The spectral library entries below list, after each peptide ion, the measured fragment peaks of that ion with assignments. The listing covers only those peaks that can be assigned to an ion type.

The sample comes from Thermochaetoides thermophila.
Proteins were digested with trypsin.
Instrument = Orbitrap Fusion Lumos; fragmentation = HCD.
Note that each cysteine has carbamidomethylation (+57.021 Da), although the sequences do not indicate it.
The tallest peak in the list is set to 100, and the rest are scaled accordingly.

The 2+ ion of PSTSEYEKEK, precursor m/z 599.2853
185.092	31	b2
258.145	14	a3
590.280	34	prec-H2O^2
696.356	33	y5
825.401	15	y6
912.430	49	y7
1013.477	100	y8
1100.507	95	y9
Confidence in the match: high